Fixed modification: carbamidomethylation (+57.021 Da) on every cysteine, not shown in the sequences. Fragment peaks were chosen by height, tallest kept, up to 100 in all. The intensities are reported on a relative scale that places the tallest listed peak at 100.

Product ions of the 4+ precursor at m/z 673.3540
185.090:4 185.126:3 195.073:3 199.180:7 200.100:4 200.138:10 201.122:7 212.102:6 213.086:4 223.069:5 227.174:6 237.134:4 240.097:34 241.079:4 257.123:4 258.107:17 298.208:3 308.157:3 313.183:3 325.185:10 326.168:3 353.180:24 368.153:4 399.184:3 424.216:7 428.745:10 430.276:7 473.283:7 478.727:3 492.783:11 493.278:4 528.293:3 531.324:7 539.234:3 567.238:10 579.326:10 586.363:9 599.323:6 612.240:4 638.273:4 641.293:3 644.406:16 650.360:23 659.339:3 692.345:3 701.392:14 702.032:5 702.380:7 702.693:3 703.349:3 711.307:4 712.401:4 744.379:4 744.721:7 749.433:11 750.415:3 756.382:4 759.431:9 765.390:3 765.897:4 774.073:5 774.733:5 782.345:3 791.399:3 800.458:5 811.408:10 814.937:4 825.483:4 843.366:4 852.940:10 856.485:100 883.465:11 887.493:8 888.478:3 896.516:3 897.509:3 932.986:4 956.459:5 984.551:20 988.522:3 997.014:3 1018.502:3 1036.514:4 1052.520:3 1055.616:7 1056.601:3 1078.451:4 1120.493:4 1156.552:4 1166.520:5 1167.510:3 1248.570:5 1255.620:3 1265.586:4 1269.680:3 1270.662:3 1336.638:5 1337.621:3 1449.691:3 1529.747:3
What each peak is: y8 = 856.485; b2-H2O = 240.097; b3-H2O = 353.180; b2 = 258.107; y6 = 644.406; y16++ = 883.465; y8++ = 428.745; y7 = 759.431; y10 = 1055.616; y4 = 430.276; y5 = 531.324; b4-H2O = 424.216; y21+++ = 774.073; b2-NH3 = 241.079; y15++ = 814.937; y17++ = 932.986; y14++ M+1 = 765.897; y18-NH3++ = 988.522; y14++ = 765.390; y18++ = 997.014; internal-PDL = 326.168
Proposed peptide: EQLAQQQVHVEMDVAKPDLTAALR, 99%
Calculated mass: 2689.3857 Da
Matched intensity: 41%
Backbone bonds with an ion: 13 of 23
Organism: Mus musculus
Residues whose order the peaks leave open: E1-Q2, A4-Q6, E11-V14, A15-K16, A21-R24
Probably co-isolated: ILATPPQEDAPSVDIANIR [z=3] - b2 = 227.174; b3 = 298.208; y4 = 473.283; y5 = 586.363; y6 = 701.392; y7 = 800.458; y8 = 887.493

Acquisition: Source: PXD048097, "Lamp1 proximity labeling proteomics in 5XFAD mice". This sample is of Mus musculus origin. Recorded for this sample: treatment: proximity labeling with Lamp1 bait. Digestion was done with trypsin. Fragmentation was carried out by HCD, with Q Exactive as the instrument.